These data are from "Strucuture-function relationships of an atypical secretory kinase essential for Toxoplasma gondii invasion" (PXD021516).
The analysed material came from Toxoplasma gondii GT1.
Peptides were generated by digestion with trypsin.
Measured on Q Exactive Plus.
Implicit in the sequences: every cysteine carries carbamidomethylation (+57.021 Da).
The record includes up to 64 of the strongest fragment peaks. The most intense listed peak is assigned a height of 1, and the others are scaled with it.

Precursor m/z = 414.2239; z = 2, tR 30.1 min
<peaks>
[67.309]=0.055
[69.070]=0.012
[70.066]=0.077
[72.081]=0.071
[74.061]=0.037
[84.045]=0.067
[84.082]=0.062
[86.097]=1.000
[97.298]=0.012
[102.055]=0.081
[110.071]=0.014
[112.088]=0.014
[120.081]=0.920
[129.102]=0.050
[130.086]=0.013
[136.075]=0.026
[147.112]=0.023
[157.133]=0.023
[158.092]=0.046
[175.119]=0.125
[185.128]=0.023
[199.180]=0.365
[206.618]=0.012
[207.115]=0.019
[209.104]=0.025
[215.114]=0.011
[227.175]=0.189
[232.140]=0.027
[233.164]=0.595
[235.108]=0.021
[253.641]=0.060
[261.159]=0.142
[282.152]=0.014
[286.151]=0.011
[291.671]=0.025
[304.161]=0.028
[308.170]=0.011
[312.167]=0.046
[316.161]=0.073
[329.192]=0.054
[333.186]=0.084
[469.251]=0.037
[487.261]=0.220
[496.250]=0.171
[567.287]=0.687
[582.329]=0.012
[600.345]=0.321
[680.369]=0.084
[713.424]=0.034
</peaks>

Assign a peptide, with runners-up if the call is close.
FLAYTGR
Est. probability: 0.99
Next best: none

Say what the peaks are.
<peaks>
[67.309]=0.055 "unknown"
[69.070]=0.012 "unknown"
[70.066]=0.077 "unknown"
[72.081]=0.071 "unknown"
[74.061]=0.037 "imm(T)"
[84.045]=0.067 "unknown"
[84.082]=0.062 "unknown"
[86.097]=1.000 "imm(L/I)"
[97.298]=0.012 "unknown"
[102.055]=0.081 "unknown"
[110.071]=0.014 "unknown"
[112.088]=0.014 "imm(R-NH3)"
[120.081]=0.920 "imm(F)"
[129.102]=0.050 "unknown"
[130.086]=0.013 "unknown"
[136.075]=0.026 "imm(Y)"
[147.112]=0.023 "unknown"
[157.133]=0.023 "int LA-CO"
[158.092]=0.046 "y1-NH3"
[175.119]=0.125 "y1"
[185.128]=0.023 "int LA"
[199.180]=0.365 "unknown"
[206.618]=0.012 "unknown"
[207.115]=0.019 "unknown"
[209.104]=0.025 "unknown"
[215.114]=0.011 "y2-NH3"
[227.175]=0.189 "unknown"
[232.140]=0.027 "y2"
[233.164]=0.595 "a2"
[235.108]=0.021 "int AY"
[253.641]=0.060 "unknown"
[261.159]=0.142 "b2"
[282.152]=0.014 "unknown"
[286.151]=0.011 "unknown"
[291.671]=0.025 "unknown"
[304.161]=0.028 "unknown"
[308.170]=0.011 "unknown"
[312.167]=0.046 "unknown"
[316.161]=0.073 "y3-NH3"
[329.192]=0.054 "unknown"
[333.186]=0.084 "y3"
[469.251]=0.037 "unknown"
[487.261]=0.220 "unknown"
[496.250]=0.171 "y4"
[567.287]=0.687 "y5"
[582.329]=0.012 "unknown"
[600.345]=0.321 "unknown"
[680.369]=0.084 "y6"
[713.424]=0.034 "unknown"
</peaks>

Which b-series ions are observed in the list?
b2.